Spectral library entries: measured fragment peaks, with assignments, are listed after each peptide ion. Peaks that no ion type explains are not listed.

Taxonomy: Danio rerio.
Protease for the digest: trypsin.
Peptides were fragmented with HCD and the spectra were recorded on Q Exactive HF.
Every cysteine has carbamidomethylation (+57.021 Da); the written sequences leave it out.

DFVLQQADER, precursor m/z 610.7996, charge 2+
120.081=0.315 (F immonium),175.119=0.425 (y1),235.107=0.668 (a2)
263.104=1.000 (b2),304.163=0.427 (y2),362.168=0.406 (b3)
490.228=0.187 (y4),618.285=0.290 (y5),729.318=0.169 (y6-17)
746.341=0.669 (y6),859.431=0.832 (y7),958.500=0.297 (y8)
Reliability: firm

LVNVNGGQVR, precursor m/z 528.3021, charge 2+
175.120=0.078 (y1),185.165=0.763 (a2),186.124=0.264 (int VN-28)
213.160=0.339 (b2),214.119=0.208 (int VN),327.204=0.332 (b3)
516.291=0.279 (y5),613.308=0.082 (y6-17),630.334=0.866 (y6)
729.402=0.321 (y7),826.419=0.173 (y8-17),843.446=1.000 (y8)
942.518=0.075 (y9)
Reliability: firm

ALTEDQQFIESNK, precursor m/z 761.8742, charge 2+
129.102=0.441 (y1-18),157.134=0.887 (a2),185.129=0.724 (b2)
268.166=0.595 (b3-18),348.188=0.588 (y3),477.232=0.746 (y4)
590.317=0.382 (y5),737.382=0.574 (y6),848.413=1.000 (y7-17)
976.473=0.634 (y8-17),1108.528=0.736 (y9),1237.565=0.374 (y10)
1338.620=0.650 (y11)
Reliability: firm

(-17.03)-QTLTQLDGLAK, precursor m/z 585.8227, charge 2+
129.103=0.867 (y1-18),130.086=0.335 (y1-17),147.113=0.688 (y1)
201.124=0.329 (y2-17),218.150=0.358 (y2),286.140=0.350 (int LDG)
388.257=0.381 (y4),409.209=0.370 (b4-18),427.220=0.435 (b4)
503.285=0.579 (y5),616.368=1.000 (y6),727.399=0.548 (y7-17)
744.423=0.521 (y7),845.474=0.439 (y8)
Reliability: firm